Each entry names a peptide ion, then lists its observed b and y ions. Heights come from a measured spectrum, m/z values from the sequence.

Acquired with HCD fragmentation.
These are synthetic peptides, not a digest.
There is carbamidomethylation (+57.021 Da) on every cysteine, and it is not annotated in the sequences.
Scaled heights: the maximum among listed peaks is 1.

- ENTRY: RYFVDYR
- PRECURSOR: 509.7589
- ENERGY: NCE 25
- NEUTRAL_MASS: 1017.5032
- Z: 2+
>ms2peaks
175.119 | 0.021 [y1]
338.182 | 1.000 [y2]
681.336 | 0.894 [b5]
844.399 | 0.021 [b6]
862.409 | 0.021 [y6]

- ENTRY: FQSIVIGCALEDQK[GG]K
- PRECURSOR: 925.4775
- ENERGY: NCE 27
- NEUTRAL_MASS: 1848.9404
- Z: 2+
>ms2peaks
276.134 | 0.330 [b2]
363.166 | 0.190 [b3]
389.251 | 0.050 [y2]
476.250 | 0.110 [b4]
517.309 | 0.100 [y3]
575.319 | 0.180 [b5]
632.336 | 0.120 [y4]
687.856 | 0.040 [y11(2+)]
688.403 | 0.050 [b6]
744.398 | 0.040 [y12(2+)]
761.379 | 0.110 [y5]
787.914 | 0.080 [y13(2+)]
874.463 | 0.120 [y6]
945.500 | 0.130 [y7]
1105.531 | 0.170 [y8]
1162.552 | 1.000 [y9]
1275.636 | 0.660 [y10]
1374.705 | 0.470 [y11]
1487.789 | 0.060 [y12]
1574.821 | 0.160 [y13]

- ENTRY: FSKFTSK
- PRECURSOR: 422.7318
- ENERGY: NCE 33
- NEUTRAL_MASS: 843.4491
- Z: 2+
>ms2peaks
147.113 | 0.750 [y1]
234.145 | 0.270 [y2]
235.108 | 0.090 [b2]
305.682 | 0.080 [y5(2+)]
335.193 | 0.360 [y3]
349.198 | 0.210 [y6(2+)]
363.203 | 0.120 [b3]
482.261 | 0.640 [y4]
510.271 | 0.060 [b4]
610.356 | 0.520 [y5]
697.388 | 1.000 [y6]